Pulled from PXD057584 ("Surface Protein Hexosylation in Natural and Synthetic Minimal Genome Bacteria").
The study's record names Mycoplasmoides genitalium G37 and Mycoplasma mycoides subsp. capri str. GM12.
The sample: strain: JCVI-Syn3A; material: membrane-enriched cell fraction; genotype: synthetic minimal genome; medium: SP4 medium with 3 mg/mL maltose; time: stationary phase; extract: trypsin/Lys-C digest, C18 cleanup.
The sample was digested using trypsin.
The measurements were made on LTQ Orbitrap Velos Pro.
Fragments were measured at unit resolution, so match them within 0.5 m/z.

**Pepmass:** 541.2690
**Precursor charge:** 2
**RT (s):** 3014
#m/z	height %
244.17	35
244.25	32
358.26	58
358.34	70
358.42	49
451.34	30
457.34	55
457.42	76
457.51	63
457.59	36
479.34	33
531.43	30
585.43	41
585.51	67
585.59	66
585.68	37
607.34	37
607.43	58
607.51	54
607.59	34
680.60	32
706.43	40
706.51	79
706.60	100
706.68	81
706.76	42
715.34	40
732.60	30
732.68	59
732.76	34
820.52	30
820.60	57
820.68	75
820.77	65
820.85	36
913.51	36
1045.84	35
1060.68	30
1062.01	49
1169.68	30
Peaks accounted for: [(244.17, "y2"), (358.34, "y3"), (457.42, "y4"), (585.51, "y5"), (732.68, "y6")]
Proposed peptides:
* EGYFQVNPK - 99%
Formula: C50H72N12O15
Calculated monoisotopic mass: 1080.5240 Da
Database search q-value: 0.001
From protein: Pyruvate dehydrogenase E1 component subunit beta (pdhB, A0AAE2EIP0)
Order not shown by the fragments: E1-Y3, P8-K9